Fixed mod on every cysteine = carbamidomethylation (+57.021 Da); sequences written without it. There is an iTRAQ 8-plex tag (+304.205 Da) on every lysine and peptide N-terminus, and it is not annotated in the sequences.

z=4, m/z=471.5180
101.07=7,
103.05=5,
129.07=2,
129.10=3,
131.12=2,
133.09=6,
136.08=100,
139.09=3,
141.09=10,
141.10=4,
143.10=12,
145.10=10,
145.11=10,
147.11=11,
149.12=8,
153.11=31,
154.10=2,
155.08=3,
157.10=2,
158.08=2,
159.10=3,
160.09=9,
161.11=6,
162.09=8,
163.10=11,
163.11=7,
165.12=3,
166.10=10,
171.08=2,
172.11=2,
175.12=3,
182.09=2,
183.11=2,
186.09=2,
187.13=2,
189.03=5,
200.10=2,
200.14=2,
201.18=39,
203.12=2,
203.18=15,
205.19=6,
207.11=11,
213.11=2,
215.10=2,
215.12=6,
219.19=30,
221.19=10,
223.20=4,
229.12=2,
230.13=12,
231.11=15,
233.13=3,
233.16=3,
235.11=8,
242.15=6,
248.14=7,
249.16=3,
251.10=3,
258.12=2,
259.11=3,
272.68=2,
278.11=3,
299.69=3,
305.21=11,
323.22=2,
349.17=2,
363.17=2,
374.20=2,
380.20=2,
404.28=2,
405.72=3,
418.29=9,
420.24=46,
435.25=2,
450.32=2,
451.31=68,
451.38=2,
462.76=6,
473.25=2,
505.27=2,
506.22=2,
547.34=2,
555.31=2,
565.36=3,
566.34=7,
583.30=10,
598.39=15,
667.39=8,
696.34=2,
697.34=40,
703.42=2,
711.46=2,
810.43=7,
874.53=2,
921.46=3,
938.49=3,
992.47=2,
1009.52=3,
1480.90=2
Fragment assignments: 451.31 [y_1], 598.39 [y_2], 299.69 [y_2²⁺], 711.46 [y_3], 874.53 [y_4], 420.24 [b_1], 583.30 [b_2], 697.34 [b_3], 810.43 [b_4], 938.49 [b_5], 1009.52 [b_6], 921.46 [b_5-NH3], 555.31 [a_2], 363.17 [QAY internal], 101.07 [Q immonium], 136.08 [Y immonium], 305.21 [tag ion]
Possible sequences:
1. DYNLQAYLFK | almost certain
Formula: C75[13C]14H135N19[15N]2O23
Error: -1.1 ppm
Explained intensity: 41%
Backbone bonds with an ion: 9 of 9
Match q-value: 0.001
Source protein: Glucose-1-phosphate adenylyltransferase (glgC, B0JJI5)
Position in protein: 244-253
Species: Microcystis aeruginosa
Measured neutral mass: 1882.043 Da

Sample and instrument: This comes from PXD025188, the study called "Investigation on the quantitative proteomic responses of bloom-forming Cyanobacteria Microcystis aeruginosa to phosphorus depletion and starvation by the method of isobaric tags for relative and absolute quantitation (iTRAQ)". Sample: Microcystis aeruginosa. Experimental condition: strain: FACHB-905; material: cells; medium: BG-11 with varied phosphorus; time: 7 days; mixed conditions: phosphorus 5.4 mg/L (2 replicates), 0.054 mg/L (3 replicates), 0 mg/L (3 replicates); fraction: SCX fraction 6. Digestion protease: trypsin. How were the spectra acquired? On Q Exactive HF, using HCD.